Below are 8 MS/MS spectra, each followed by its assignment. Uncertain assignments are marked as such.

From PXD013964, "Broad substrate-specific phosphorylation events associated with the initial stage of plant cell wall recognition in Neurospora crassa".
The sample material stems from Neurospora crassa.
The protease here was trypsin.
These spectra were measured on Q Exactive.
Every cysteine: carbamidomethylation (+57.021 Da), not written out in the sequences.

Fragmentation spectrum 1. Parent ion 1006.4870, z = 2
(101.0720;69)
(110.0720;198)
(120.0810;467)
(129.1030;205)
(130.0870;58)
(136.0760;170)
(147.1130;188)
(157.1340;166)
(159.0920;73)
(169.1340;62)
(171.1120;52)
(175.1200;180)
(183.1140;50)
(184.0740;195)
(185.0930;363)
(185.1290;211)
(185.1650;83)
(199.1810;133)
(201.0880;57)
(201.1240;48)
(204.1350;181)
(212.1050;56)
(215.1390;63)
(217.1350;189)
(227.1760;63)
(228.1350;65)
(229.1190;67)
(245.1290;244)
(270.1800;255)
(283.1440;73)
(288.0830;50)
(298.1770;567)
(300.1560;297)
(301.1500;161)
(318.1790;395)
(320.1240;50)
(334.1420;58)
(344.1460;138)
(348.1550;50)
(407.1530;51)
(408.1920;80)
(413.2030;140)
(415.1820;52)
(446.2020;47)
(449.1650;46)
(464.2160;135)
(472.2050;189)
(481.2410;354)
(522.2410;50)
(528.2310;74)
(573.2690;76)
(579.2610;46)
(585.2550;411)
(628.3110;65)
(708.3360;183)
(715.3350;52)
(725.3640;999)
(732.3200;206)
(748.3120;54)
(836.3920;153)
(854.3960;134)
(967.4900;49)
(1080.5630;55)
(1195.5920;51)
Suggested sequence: [Acetyl]-AALDDGFEALLEPFYNGK
Confidence in the match: 0.99
Modified residues: acetylation on the N-terminus | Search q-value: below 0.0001 | Order taken from the database: A1-A2, E8-A9
Fragment assignments:
  725.3640 y6
  298.1770 b3
  120.0810 imm(F)
  585.2550 b6
  318.1790 y3
  185.0930 b2
  481.2410 y4
  300.1560 internal ALD
  270.1800 a3
  245.1290 internal PF
  185.1290 internal AL
  732.3200 b7
  129.1030 y1-H2O
  217.1350 internal PF-CO
  147.1130 y1
  708.3360 y6-NH3
  204.1350 y2
  136.0760 imm(Y)
  157.1340 internal AL-CO
  301.1500 y3-NH3
  836.3920 y7-H2O
  413.2030 b4
  344.1460 internal LDD
  464.2160 y4-NH3
  854.3960 y7
  199.1810 internal LL-CO
  408.1920 internal PFY
  528.2310 b5
  229.1190 internal LD
  628.3110 y5
  227.1760 internal LL
  130.0870 y1-NH3
  334.1420 internal GFE
  201.0880 internal EA
  1080.5630 y9
  415.1820 internal ALDD
  348.1550 internal FEA
  288.0830 internal DDG
  320.1240 internal DGF
  967.4900 y8
  201.1240 internal LD-CO
  579.2610 internal PFYNG
  449.1650 internal DGFE

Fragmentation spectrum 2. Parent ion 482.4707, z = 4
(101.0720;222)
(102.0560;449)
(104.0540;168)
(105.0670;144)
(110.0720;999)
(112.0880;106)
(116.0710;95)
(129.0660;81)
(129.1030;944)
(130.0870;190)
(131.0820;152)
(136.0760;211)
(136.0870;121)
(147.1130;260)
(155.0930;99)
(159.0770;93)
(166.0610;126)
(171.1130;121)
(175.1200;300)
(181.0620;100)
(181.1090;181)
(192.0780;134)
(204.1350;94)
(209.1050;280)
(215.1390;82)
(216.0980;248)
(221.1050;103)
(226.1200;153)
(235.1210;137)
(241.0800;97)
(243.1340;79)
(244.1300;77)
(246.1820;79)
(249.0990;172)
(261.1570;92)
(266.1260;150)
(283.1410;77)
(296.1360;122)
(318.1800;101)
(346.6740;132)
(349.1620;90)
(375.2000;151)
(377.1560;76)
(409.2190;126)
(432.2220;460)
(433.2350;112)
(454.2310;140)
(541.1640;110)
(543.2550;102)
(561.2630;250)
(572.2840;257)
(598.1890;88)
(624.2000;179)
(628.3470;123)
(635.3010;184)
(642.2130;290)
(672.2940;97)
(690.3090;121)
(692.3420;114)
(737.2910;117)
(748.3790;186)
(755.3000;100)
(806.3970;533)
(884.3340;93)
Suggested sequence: AHSAMTEQHQPHYYAR
Confidence in the match: 0.90
Modified residues: none | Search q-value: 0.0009 | Order taken from the database: A1-H2, A4-Q10, P11-H12, Y14-A15
Fragment assignments:
  110.0720 imm(H)
  806.3970 y6
  102.0560 imm(E)
  175.1200 y1
  209.1050 b2
  572.2840 y4
  101.0720 imm(Q)
  136.0760 imm(Y)
  181.1090 a2
  104.0540 imm(M)
  409.2190 y3
  296.1360 b3
  112.0880 imm(R-NH3)
  349.1620 b4-H2O

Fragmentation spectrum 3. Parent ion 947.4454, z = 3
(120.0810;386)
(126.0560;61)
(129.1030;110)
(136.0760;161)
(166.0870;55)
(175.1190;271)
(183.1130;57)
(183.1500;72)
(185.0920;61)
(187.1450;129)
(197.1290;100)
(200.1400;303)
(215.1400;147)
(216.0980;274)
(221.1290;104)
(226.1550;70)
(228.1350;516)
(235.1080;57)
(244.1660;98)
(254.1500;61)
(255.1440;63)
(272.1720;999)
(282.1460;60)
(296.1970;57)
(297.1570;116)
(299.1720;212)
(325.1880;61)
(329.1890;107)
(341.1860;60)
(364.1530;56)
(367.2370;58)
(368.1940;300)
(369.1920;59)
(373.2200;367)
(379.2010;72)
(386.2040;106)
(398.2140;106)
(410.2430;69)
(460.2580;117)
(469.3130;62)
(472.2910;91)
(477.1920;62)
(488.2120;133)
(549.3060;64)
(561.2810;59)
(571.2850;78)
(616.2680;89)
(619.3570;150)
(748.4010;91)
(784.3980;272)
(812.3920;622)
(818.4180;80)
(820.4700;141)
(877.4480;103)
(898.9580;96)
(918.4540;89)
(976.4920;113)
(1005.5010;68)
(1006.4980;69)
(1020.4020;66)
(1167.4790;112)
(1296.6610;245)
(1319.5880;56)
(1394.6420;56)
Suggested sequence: SREDQPVPPPSVAYSGVGTGSLYGS[Phospho]PR
Confidence in the match: 0.90
Modified residues: phosphorylation on S25 | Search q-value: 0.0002 | Order taken from the database: S1-D4, P6-V7, P10-S25
Fragment assignments:
  272.1720 y2
  812.3920 b7
  216.0980 internal GTG
  784.3980 a7
  175.1190 y1
  136.0760 imm(Y)
  488.2120 b4
  976.4920 y10-H3PO4
  398.2140 y4-H3PO4
  616.2680 b5
  818.4180 y8-H3PO4
  379.2010 internal PPPS
  1006.4980 b9
  549.3060 internal PPPSVA
  255.1440 y2-NH3
  325.1880 internal QPV
  282.1460 internal PPS
  561.2810 y5-H3PO4

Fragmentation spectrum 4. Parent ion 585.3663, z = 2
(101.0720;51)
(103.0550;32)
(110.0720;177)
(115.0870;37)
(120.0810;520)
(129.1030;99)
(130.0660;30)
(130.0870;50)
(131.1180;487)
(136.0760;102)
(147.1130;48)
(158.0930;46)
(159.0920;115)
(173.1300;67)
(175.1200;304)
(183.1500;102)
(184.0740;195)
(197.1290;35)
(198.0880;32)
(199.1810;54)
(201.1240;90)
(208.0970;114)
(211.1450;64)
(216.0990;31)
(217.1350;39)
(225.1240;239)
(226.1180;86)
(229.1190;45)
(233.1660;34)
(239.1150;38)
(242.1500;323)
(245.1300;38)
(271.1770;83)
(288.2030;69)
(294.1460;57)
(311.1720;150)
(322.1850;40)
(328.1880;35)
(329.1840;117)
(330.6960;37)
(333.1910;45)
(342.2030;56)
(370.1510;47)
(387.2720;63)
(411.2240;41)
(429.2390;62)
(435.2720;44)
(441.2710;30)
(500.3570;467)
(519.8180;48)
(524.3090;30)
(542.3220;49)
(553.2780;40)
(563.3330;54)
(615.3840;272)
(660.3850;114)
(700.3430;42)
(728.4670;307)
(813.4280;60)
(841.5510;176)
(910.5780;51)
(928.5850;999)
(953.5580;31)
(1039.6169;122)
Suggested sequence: LQSLLDLVLR
Confidence in the match: 0.99
Modified residues: none | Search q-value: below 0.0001 | Order taken from the database: L1-Q2
Fragment assignments:
  928.5850 y8
  500.3570 y4
  242.1500 b2
  728.4670 y6
  175.1200 y1
  615.3840 y5
  225.1240 b2-NH3
  841.5510 y7
  311.1720 b3-H2O
  1039.6169 y9-NH3
  329.1840 b3
  201.1240 internal SL
  271.1770 y2-NH3
  288.2030 y2
  173.1300 internal SL-CO
  387.2720 y3
  342.2030 internal LLD
  910.5780 y8-H2O
  101.0720 imm(Q)
  519.8180 y9-H2O²⁺
  158.0930 y1-NH3
  229.1190 internal LD
  328.1880 internal DLV
  198.0880 internal QS-H2O
  216.0990 internal QS
  441.2710 internal LDLV

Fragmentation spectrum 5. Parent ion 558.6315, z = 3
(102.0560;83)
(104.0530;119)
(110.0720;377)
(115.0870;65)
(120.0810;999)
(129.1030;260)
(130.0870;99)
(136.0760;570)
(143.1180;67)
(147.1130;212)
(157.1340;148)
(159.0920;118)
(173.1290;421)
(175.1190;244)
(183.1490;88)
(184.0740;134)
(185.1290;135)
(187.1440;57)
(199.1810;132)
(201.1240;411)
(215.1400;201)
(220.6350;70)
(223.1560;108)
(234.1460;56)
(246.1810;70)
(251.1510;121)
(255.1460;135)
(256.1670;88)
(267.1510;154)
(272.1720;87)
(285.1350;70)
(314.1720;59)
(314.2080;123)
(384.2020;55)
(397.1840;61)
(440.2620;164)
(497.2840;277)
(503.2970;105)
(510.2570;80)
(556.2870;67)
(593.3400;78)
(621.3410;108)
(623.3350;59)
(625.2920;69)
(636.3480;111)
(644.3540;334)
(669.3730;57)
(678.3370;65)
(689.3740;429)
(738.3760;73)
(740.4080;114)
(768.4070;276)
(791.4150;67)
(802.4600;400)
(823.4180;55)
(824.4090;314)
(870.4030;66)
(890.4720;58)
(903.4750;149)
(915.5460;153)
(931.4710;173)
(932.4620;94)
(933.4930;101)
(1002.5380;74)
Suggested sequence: RTYSLFYVFGPAPR
Confidence in the match: 0.99
Modified residues: none | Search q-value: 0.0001 | Order taken from the database: R1-L5, P11-A12
Fragment assignments:
  120.0810 imm(F)
  136.0760 imm(Y)
  644.3540 y6
  497.2840 y5
  768.4070 b6
  175.1190 y1
  931.4710 b7
  440.2620 y4
  903.4750 a7
  255.1460 y2-NH3
  740.4080 a6
  621.3410 b5
  272.1720 y2
  593.3400 a5
  220.6350 y4²⁺

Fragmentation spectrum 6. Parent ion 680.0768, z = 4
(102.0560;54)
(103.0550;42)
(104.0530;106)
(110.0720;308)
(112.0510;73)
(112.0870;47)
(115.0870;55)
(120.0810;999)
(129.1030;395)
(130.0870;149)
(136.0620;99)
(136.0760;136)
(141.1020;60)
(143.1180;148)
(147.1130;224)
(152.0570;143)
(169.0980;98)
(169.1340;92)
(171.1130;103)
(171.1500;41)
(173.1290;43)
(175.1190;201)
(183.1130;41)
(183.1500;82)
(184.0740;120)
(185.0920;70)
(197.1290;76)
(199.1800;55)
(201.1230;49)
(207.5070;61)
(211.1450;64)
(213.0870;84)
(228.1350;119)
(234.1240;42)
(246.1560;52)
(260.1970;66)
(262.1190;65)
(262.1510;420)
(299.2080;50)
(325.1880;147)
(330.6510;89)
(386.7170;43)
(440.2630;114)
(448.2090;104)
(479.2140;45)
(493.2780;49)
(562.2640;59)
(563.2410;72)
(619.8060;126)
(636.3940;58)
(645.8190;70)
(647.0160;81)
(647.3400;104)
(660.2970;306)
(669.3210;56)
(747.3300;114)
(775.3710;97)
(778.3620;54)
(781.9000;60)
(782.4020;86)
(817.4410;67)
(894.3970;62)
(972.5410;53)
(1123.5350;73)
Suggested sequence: AS[Phospho]TLNRPHIPAPLNFNFSPDADSR
Confidence in the match: 0.65
Alternative assignments: AST[Phospho]LNRPHIPAPLNFNFSPDADSR 0.25
Fragment assignments (top candidate):
  120.0810 imm(F)
  262.1510 y2
  110.0720 imm(H)
  660.2970 y6
  175.1190 y1
  325.1880 internal PLN
  619.8060 b11²⁺
  228.1350 internal LN
  747.3300 y7
  448.2090 y4
  169.0980 internal PA
  330.6510 y6²⁺
  782.4020 b14²⁺ 13C
  213.0870 internal PD
  183.1500 internal IP-CO
  563.2410 y5
  185.0920 internal SP
  262.1190 internal NF
  211.1450 internal IP
  894.3970 y8
  781.9000 b14²⁺
  141.1020 internal PA-CO
  972.5410 b9-H3PO4
  493.2780 internal PAPLN
  112.0870 imm(R-NH3)
  479.2140 b8²⁺
  234.1240 internal NF-CO

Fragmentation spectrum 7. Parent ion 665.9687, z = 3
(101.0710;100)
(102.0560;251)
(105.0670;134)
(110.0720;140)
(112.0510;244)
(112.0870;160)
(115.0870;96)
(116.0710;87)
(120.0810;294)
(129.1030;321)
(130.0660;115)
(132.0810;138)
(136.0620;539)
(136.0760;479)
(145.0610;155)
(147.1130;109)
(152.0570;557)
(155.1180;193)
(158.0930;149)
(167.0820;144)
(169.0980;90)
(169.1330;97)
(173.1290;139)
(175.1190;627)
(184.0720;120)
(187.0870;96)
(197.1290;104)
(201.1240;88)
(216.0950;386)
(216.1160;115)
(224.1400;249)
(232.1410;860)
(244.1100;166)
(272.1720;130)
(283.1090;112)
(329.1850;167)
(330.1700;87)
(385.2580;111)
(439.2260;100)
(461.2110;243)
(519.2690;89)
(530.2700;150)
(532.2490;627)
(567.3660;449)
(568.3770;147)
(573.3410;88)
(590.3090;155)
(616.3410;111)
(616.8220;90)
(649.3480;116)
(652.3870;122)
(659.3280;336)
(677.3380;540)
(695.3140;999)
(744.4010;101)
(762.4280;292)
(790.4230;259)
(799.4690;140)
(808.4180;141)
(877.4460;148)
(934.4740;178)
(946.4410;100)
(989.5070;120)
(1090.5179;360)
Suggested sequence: RFQSASISGSS[Phospho]IYANDGR
Confidence in the match: 0.55
Alternative assignments: RFQSASISGS[Phospho]SIYANDGR 0.40
Fragment assignments (top candidate):
  695.3140 y6
  232.1410 y2
  175.1190 y1
  532.2490 y5
  677.3380 b6
  136.0760 imm(Y)
  659.3280 b6-H2O
  120.0810 imm(F)
  762.4280 a7
  790.4230 b7
  461.2110 y4
  934.4740 b9
  112.0870 imm(R-NH3)
  590.3090 b5
  145.0610 internal SG
  158.0930 y1-NH3
  877.4460 b8
  173.1290 internal SI-CO
  649.3480 a6
  101.0710 imm(Q)
  439.2260 b8²⁺
  519.2690 b4
  201.1240 internal SI
  330.1700 b6-H2O²⁺

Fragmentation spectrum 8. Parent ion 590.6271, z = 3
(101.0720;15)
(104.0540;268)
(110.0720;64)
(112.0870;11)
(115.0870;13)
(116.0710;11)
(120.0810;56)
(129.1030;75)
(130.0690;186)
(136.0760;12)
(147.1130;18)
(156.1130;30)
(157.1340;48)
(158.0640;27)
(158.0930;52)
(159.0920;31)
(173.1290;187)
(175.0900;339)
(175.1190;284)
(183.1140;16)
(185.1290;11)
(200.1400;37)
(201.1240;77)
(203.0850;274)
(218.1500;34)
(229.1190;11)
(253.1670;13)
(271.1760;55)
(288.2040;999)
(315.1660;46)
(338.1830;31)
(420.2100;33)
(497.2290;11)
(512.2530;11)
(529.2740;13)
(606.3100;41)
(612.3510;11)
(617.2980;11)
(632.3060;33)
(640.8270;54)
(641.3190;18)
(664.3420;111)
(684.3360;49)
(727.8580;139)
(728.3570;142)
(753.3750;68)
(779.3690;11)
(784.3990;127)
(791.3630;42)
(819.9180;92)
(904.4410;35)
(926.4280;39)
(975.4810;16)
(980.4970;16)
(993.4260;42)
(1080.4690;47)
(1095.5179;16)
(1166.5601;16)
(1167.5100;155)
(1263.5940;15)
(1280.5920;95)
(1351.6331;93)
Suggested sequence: MAISSPTRFDFNDLR
Confidence in the match: 0.99
Modified residues: none | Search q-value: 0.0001 | Order taken from the database: P6-R8, F11-D13
Fragment assignments:
  288.2040 y2
  175.0900 a2
  175.1190 y1
  203.0850 b2
  104.0540 imm(M)
  173.1290 internal IS-CO
  728.3570 y12²⁺ 13C
  727.8580 y12²⁺
  784.3990 y13²⁺
  664.3420 y5
  819.9180 y14²⁺
  201.1240 internal IS
  120.0810 imm(F)
  271.1760 y2-NH3
  640.8270 y10²⁺
  158.0930 y1-NH3
  157.1340 internal AI-CO
  926.4280 y7
  632.3060 y10-NH3²⁺
  1166.5601 y9-NH3
  183.1140 internal IS-H2O
  112.0870 imm(R-NH3)
  185.1290 internal AI
  779.3690 y6
  229.1190 internal DL